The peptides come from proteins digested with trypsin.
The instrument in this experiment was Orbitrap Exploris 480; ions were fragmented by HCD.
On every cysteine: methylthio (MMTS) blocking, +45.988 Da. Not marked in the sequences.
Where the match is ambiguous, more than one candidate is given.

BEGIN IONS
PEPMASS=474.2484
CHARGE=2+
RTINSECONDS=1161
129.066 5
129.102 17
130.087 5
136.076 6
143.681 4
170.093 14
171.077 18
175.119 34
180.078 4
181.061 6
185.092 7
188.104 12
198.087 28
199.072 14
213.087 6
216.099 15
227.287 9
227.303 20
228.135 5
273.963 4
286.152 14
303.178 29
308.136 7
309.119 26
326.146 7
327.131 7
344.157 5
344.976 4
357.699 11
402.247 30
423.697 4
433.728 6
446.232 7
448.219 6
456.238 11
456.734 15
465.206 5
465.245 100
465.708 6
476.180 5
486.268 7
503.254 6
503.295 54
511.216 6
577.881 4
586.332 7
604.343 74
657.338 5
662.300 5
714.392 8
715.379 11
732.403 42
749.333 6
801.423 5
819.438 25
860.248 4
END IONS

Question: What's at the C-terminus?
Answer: Arginine (R).

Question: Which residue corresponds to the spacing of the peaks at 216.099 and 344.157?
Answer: Difference 128.058, in line with glutamine (Q) (residue mass 128.059).

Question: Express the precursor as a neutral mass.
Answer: The m/z less the proton mass (1.00728), all multiplied by 2, is 946.482 Da.

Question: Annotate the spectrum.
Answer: [(175.119, "y1 +R"), (303.178, "y2 +Q"), (402.247, "y3 +V"), (503.295, "y4 +T"), (604.343, "y5 +T"), (732.403, "y6 +Q"), (819.438, "y7 +S"), (216.099, "b2 +QS"), (344.157, "b3 +Q"), (286.152, "y2-NH3"), (486.268, "y4-NH3"), (586.332, "y5-H2O"), (714.392, "y6-H2O"), (715.379, "y6-NH3"), (357.699, "y6-H2O++"), (801.423, "y7-H2O"), (198.087, "b2-H2O"), (199.072, "b2-NH3"), (326.146, "b3-H2O"), (327.131, "b3-NH3"), (188.104, "a2"), (465.245, "precursor-H2O++"), (228.135, "int VQ")]

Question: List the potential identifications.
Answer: QSQTTVQR
Match probability: 99%

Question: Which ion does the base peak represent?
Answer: The m/z 465.245 peak is precursor-H2O++, meaning the whole peptide after loss of water.

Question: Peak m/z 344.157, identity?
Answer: Identity of m/z 344.157: b3 - the first 3 residues (QSQ), charge 1+.